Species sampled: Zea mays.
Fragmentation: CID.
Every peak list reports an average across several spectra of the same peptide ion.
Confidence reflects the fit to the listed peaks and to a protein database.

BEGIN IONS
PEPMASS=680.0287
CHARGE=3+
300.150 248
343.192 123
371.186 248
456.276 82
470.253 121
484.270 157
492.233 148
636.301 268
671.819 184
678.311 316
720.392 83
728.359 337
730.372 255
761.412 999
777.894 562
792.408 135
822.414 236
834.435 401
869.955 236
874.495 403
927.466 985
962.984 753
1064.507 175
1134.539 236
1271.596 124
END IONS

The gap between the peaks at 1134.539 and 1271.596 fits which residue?
Subtraction gives 137.057, which matches the residue mass of histidine (H) (137.059).

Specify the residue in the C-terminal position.
Arginine, R.

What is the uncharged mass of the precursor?
It comes to 2037.064 Da, via (m/z − 1.00728) × 3.

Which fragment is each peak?
y4 at 492.23, y5 +W at 678.31, y11 at 1134.54, y12 +H at 1271.60, y12 2+ at 636.30, y13 2+ +A at 671.82, y14 2+ +I at 728.36, y15 2+ +V at 777.89, y16 2+ +L at 834.44, y17 2+ +A at 869.96, y18 2+ +D at 927.47, y19 2+ +A at 962.98, b3 +IAD at 300.15, b4 +A at 371.19, b5 +L at 484.27, a4 at 343.19, a5 at 456.28

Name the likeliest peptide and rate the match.
IADALVIAHAGGSALWESTR 99%

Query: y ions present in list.
y4, y5, y11, y12, y13, y14, y15, y16, y17, y18 and y19.